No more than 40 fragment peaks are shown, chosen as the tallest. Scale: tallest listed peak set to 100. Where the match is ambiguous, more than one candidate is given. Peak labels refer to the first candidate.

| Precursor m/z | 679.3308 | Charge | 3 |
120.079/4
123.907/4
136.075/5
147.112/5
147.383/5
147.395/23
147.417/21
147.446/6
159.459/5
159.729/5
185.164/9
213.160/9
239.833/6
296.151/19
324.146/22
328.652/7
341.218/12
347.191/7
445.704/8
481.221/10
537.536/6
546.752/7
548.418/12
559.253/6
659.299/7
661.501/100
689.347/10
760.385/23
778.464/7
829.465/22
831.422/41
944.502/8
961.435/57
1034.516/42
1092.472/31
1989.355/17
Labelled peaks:
m/z 147.112: y1 +K
m/z 347.191: y3 +AE
m/z 689.347: y6 +QDV
m/z 760.385: y7 +A
m/z 831.422: y8 +A
m/z 944.502: y9 +L
m/z 559.253: b5
m/z 328.652: b6^2 +P
m/z 445.704: b8^2 +YA
m/z 961.435: b9 +A
m/z 481.221: b9^2
m/z 1092.472: b10 +M
m/z 546.752: b10^2
m/z 136.075: imm(Y)
Rank 1: RDEASPYAAMLAAQDVAEK
Reliability: very strong
Formula: C86H138N24O31S; Theoretical neutral mass: 2034.9681 Da; Precursor error: +1.2 ppm; Share of listed intensity explained: 39%; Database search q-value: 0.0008; Observed mass: 2034.971 Da

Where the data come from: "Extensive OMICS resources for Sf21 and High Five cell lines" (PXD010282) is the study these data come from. The study covers Spodoptera frugiperda and Trichoplusia ni. Sample conditions: strain: High Five; material: cells; extract: tryptic peptides, high pH reversed-phase prefractionated; method: MaxQuant Andromeda peak list, HCD FTMS. Digestion protease: trypsin. Processing: isotope clusters collapsed and converted to charge 1; other peaks left as measured.